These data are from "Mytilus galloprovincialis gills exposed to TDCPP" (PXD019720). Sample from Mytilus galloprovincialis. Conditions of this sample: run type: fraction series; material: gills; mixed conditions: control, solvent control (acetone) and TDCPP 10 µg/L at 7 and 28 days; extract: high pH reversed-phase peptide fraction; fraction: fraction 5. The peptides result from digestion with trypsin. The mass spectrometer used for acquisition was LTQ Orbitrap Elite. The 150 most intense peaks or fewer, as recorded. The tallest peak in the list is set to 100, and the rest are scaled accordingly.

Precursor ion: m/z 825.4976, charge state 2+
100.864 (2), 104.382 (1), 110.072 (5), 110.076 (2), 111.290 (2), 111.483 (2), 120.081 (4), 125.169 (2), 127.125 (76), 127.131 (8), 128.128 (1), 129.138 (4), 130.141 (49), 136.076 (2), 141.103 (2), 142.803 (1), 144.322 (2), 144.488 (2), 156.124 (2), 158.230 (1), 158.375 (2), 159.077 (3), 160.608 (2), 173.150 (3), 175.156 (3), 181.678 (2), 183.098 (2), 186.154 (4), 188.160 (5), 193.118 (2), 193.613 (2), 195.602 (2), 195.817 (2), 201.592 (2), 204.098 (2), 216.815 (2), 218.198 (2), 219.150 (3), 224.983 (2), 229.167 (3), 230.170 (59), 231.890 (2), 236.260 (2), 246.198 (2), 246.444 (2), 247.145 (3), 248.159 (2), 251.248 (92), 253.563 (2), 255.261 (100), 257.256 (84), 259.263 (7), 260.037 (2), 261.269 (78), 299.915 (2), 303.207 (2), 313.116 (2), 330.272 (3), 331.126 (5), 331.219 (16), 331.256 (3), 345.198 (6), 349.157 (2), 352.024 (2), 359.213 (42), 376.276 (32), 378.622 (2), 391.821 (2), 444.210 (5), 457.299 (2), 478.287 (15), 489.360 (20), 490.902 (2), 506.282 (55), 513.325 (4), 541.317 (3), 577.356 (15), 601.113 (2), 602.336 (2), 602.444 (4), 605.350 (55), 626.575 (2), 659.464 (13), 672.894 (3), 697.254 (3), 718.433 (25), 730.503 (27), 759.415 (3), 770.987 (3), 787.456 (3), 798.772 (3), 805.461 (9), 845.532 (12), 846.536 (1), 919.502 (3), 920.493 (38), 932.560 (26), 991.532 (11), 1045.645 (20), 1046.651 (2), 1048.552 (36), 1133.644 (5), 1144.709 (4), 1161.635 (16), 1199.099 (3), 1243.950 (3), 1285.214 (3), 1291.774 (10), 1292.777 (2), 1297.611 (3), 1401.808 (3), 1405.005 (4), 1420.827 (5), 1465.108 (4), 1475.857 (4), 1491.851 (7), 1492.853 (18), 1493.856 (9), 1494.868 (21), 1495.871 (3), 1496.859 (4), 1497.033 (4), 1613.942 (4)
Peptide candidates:
1) [TMT6plex]-EFVISDAGIIK[TMT6plex] (confidence 99%)
Monoisotopic mass: 1648.9806 Da; Precursor mass error: +0.1 ppm; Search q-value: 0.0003; Source protein: Serine hydroxymethyltransferase (MGAL_10B048734, A0A8B6GKD8); Protein's organism: Mytilus galloprovincialis; Observed mass: 1648.981 Da
Ion assignments: 120.081 imm(F); 127.125 reporter ion; 127.131 reporter ion; 128.128 reporter ion; 129.138 reporter ion; 130.141 reporter ion; 219.150 internal FV-CO; 230.170 intact tag; 247.145 internal FV; 331.126 internal SDAG; 331.219 a(1); 359.213 b(1); 376.276 y(1); 478.287 a(2); 489.360 y(2); 506.282 b(2); 577.356 a(3); 602.444 y(3); 605.350 b(3); 659.464 y(4); 718.433 b(4); 730.503 y(5); 787.456 b(5)-H2O; 805.461 b(5); 845.532 y(6); 846.536 y(6) isotope; 920.493 b(6); 932.560 y(7); 991.532 b(7); 1045.645 y(8); 1046.651 y(8) isotope; 1048.552 b(8); 1133.644 a(9); 1144.709 y(9); 1161.635 b(9); 1291.774 y(10); 1292.777 y(10) isotope